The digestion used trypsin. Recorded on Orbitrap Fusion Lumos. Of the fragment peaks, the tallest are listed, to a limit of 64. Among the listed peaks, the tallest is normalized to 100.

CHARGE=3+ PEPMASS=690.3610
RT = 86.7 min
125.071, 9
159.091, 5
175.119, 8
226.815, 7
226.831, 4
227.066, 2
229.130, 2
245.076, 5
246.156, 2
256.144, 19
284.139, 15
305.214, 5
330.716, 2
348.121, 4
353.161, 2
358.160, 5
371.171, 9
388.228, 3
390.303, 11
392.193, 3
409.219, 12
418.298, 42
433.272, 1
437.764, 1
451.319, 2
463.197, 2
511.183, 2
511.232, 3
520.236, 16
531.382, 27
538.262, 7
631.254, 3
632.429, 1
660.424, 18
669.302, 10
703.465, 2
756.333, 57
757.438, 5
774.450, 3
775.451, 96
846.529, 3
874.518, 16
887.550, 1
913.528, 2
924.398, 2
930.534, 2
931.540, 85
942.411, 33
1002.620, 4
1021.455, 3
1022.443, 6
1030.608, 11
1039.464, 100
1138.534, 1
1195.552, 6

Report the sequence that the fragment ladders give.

With a charge of 3+, the precursor at m/z 690.3610 amounts to 2068.061 Da as a neutral molecule.

y ladder (C-terminus first), start = water + proton (19.018):
y1 175.119: +156.101 = R
y2 246.156: +71.037 = A
y3 409.219: +163.063 = Y
y4 538.262: +129.043 = E
y5 669.302: +131.040 = M
y6 756.333: +87.031 = S
y7 942.411: +186.078 = W
y8 1039.464: +97.053 = P
y9 1138.534: +99.070 = V
y10 1195.552: +57.018 = G
Spacing between the final y ion and MH+: 873.52 = a gap (residues unknown)

b ions: N-terminus first, starting mass one proton (1.007):
b1 418.298: +417.291 = L/I with the terminal +304.21
b2 531.382: +113.084 = L/I
b3 660.424: +129.042 = E
b4 775.451: +115.027 = D
b5 874.518: +99.067 = V
b6 931.540: +57.022 = G
b7 1030.608: +99.068 = V

The peptide that matches is [TMTpro]-IIEDVGVPWSMEYAR, with a calculated mass of 2068.062 Da. The mass differences alone cannot distinguish L from I.

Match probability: 0.99
Annotation: Imm-W (159.09), y1 (175.12), ED-H2O internal (227.07), y2-NH3 (229.13), ED internal (245.08), y2 (246.16), PW-CO internal (256.14), PW internal (284.14), cleaved tag (305.21), SME internal (348.12), PWS-H2O internal (353.16), IED internal (358.16), PWS internal (371.17), a1 (390.30), y3-NH3 (392.19), y3 (409.22), b1 (418.30), y7-NH3(2+) (463.20), SMEY internal (511.18), y8-H2O(2+) (511.23), y8(2+) (520.24), b2 (531.38), y4 (538.26), PWSME internal (631.25), a3 (632.43), b3 (660.42), y5 (669.30), y6 (756.33), b4-H2O (757.44), b4 (775.45), a5 (846.53), b5 (874.52), b6-H2O (913.53), y7-H2O (924.40), b6 (931.54), y7 (942.41), a7 (1002.62), y8-H2O (1021.46), y8-NH3 (1022.44), b7 (1030.61), y8 (1039.46), y9 (1138.53), y10 (1195.55)